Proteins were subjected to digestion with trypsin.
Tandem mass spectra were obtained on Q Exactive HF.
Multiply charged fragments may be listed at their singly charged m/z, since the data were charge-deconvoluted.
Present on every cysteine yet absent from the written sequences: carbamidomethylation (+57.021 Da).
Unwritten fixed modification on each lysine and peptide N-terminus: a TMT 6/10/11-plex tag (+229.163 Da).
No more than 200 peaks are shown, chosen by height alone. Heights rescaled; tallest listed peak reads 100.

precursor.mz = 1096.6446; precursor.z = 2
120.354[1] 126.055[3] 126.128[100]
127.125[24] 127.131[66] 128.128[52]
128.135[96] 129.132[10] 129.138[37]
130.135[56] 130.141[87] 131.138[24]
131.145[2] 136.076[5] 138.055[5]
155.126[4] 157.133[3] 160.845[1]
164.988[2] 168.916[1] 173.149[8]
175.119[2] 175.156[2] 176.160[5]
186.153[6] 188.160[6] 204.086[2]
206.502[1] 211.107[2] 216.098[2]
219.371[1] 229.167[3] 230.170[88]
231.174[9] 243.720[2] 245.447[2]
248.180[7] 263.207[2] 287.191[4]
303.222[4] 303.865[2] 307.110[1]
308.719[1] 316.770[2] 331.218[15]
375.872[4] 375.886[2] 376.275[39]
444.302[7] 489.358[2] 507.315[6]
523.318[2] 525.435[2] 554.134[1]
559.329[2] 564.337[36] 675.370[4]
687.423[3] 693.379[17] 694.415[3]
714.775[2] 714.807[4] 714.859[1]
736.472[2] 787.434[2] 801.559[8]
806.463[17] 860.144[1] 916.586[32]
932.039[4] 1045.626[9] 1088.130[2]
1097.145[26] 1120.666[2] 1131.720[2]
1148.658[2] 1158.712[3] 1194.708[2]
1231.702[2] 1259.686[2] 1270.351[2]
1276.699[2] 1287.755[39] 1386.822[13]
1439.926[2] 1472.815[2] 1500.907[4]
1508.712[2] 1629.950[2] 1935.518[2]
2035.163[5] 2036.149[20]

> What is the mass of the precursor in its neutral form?
2191.275 Da [(m/z − 1.00728) × 2].

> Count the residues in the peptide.
Its length is 13 residues.

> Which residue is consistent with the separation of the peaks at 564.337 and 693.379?
The observed gap, 129.042, agrees with the residue mass of glutamate (E), 129.043.

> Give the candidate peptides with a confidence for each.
{"TLKDELEVIEGMK": "99%"}

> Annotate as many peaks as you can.
reporter ion (126.13); reporter ion (128.14); intact tag (230.17); reporter ion (130.14); reporter ion (127.13); reporter ion (130.14); reporter ion (128.13); b7 (1287.76); y1 (376.28); reporter ion (129.14); y3 (564.34); b4 (916.59); reporter ion (127.13); reporter ion (131.14); y4 (693.38); y5 (806.46); b1 (331.22); b8 (1386.82); reporter ion (129.13); b5 (1045.63); intact tag isotope (231.17); b3 (801.56); b2 (444.30); y2 (507.32); y4-H2O (675.37); a1 (303.22); b6 (1158.71); p-NH3++ (1088.13); reporter ion (131.15); y9 (1276.70)

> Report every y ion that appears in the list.
y1, y2, y3, y4, y5 and y9.

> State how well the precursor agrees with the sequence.
Expected m/z 1096.6444; deviation +0.2 ppm.

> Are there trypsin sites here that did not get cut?
The sequence shows 1: after K3.

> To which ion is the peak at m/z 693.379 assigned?
It is y4 at m/z 693.379: the last 4 residues (EGMK), charge 1+.